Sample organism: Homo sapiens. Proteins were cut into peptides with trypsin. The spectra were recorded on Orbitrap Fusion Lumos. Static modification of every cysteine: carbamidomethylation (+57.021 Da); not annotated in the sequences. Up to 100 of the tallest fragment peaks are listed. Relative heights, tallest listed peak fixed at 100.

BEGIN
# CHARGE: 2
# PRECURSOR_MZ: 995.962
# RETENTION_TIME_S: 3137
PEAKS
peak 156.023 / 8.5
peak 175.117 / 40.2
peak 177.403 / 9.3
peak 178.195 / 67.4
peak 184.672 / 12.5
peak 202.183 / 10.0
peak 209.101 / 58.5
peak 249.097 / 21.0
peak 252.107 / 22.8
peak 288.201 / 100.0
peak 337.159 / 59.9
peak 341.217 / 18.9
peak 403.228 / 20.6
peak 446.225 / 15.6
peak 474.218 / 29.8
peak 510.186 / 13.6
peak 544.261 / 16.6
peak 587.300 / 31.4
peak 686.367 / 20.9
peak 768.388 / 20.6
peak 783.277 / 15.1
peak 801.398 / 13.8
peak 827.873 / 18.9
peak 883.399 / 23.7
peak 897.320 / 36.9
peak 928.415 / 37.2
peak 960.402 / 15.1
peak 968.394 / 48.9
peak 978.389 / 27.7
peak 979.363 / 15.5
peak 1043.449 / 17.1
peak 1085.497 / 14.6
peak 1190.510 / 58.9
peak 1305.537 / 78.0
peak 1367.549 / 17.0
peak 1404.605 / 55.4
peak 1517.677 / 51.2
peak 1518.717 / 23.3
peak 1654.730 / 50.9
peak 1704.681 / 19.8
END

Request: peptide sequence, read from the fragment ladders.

Precursor record: m/z 995.962 | charge 2+ | neutral mass 1989.909 Da.

The y series goes from the C-terminus, and its starting value is water plus a proton (19.018):
y1 175.117: +156.099 = R
y2 288.201: +113.084 = L/I
y3 403.228: +115.027 = D
y? 768.388: +365.160 = an unassigned stretch
y? 928.415: +160.027 = C(+57.02)
y? 1043.449: +115.034 = D
y? 1190.510: +147.061 = F
y? 1305.537: +115.027 = D
y? 1404.605: +99.068 = V
y? 1517.677: +113.072 = L/I
y? 1654.730: +137.053 = H
Gap from the last y ion to MH+: 336.19 = an unassigned stretch

The b-ion series, read from the N-terminus, with a start of 1.007 (one proton):
b2 209.101: +208.094 = tentatively A + H, order unknown
b3 337.159: +128.058 = Q
b4 474.218: +137.059 = H
b5 587.300: +113.082 = L/I
b6 686.367: +99.067 = V
b7 801.398: +115.031 = D

These steps get as far as [208.094 Da]QHLVDFDC[365.160 Da]DLR, leaving the gaps open. L stands for leucine or isoleucine, which have the same mass.

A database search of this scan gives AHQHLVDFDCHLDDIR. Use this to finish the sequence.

208.094: AH, 208.096 by calculation
365.160: HLD, 365.170 by calculation
The whole peptide comes to 1989.912 Da, against 1989.909 measured.

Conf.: 0.99
Marked peaks: 175.117 (y(1)), 209.101 (b(2)), 288.201 (y(2)), 337.159 (b(3)), 403.228 (y(3)), 474.218 (b(4)), 587.300 (b(5)), 686.367 (b(6)), 768.388 (y(6)), 801.398 (b(7)), 827.873 (y(13)++), 883.399 (y(14)-NH3++), 928.415 (y(7)), 1043.449 (y(8)), 1190.510 (y(9)), 1305.537 (y(10)), 1404.605 (y(11)), 1517.677 (y(12)), 1654.730 (y(13))